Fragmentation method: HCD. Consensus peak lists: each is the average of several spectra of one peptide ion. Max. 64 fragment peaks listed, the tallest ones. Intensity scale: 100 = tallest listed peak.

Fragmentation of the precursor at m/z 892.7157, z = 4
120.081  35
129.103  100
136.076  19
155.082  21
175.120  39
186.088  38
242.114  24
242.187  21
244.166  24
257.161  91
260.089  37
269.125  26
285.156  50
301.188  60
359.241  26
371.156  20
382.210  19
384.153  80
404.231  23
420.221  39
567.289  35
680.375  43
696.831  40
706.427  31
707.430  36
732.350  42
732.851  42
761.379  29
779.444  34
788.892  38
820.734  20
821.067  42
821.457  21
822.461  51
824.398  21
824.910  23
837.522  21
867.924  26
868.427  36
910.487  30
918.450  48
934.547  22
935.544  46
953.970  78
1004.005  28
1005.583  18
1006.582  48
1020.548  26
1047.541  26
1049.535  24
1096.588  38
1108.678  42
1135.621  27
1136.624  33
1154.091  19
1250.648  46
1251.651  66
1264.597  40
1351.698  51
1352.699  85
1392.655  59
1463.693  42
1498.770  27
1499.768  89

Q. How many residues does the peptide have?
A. 36 residues long.

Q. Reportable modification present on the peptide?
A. Yes; carbamidomethylation on C27.

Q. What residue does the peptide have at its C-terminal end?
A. R = arginine.

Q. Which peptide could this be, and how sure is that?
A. LKTPGLNLLSAPGNDAVATSALAGAGC[Carbamidomethyl]HMVLFSTGR (confident, 99%)

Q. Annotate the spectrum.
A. 120.08 -> immonium F; 175.12 -> y_1; 186.09 -> internal GAG; 242.19 -> b_2; 269.13 -> internal PGN; 285.16 -> internal GLN; 382.21 -> internal PGLN; 384.15 -> internal PGND; 420.22 -> y_4; 567.29 -> y_5; 680.38 -> y_6; 696.83 -> y_13²⁺; 706.43 -> b_7-H2O; 732.35 -> y_14²⁺; 732.85 -> y_14²⁺+i; 779.44 -> y_7; 788.89 -> y_15²⁺; 820.73 -> y_25³⁺; 821.07 -> y_25³⁺+i; 822.46 -> b_17-H2O²⁺; 837.52 -> b_8; 867.92 -> y_17²⁺; 868.43 -> y_17²⁺+i; 910.49 -> y_8; 918.45 -> y_18²⁺; 953.97 -> y_19²⁺; 1047.54 -> y_9; 1108.68 -> b_11; 1264.60 -> y_11; 1392.66 -> y_13; 1463.69 -> y_14

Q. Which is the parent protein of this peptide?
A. Altronate dehydratase (uxaA, P42604), residues 381 to 416.

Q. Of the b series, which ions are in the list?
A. b2, b8 and b11.

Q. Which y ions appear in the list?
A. y1, y4, y5, y6, y7, y8, y9, y11, y13, y14, y15, y17, y18, y19 and y25.

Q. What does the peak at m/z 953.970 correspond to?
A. That peak, m/z 953.970, is y_19²⁺: the last 19 residues (ATSALAGAGCHMVLFSTGR), charge 2+.